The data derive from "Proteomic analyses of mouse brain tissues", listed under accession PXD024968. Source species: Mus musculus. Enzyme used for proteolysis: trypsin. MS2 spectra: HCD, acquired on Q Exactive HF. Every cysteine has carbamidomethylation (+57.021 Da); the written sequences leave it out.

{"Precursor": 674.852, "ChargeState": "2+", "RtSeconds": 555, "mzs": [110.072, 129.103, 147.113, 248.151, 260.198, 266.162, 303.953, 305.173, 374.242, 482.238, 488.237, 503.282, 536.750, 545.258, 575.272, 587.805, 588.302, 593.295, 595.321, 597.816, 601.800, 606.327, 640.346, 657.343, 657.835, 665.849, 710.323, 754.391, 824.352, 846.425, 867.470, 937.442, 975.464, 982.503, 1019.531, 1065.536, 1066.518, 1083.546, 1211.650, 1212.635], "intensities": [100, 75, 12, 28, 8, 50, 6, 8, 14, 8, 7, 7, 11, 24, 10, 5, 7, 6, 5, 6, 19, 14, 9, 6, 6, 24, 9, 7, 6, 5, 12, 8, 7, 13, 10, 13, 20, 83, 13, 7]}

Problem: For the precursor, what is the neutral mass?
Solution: Computed: 1347.689 Da. Method: (m/z − 1.00728) × 2.

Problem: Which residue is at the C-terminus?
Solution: It is lysine (K).

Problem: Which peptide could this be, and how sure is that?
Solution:
* HKTDLNHENLK	very strong, 99%

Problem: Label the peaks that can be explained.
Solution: 110.072 [imm(H)]; 1083.546 [y9]; 129.103 [y1-18]; 266.162 [b2]; 248.151 [b2-18]; 545.258 [b9(2+)]; 665.849 [precursor-18(2+)]; 1066.518 [y9-17]; 601.800 [b10(2+)]; 606.327 [y10(2+)]; 374.242 [y3]; 982.503 [y8]; 1065.536 [y9-18]; 1211.650 [y10]; 147.113 [y1]; 867.470 [y7]; 536.750 [b9-17(2+)]; 640.346 [y5]; 482.238 [b4]; 260.198 [y2]; 503.282 [y4]; 754.391 [y6]; 488.237 [b8(2+)]; 975.464 [b8]; 597.816 [y10-17(2+)]; 595.321 [b5]; 846.425 [b7]

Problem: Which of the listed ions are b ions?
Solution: b2, b4, b5, b7, b8, b9 and b10.

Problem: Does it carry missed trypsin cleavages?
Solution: The enzyme failed to cut after K2, giving a count of 1.

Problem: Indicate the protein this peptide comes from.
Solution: Creatine kinase M-type (Ckm, P07310), residues 106 to 116.

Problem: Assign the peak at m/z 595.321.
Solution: It is b5 at m/z 595.321: the first 5 residues (HKTDL), charge 1+.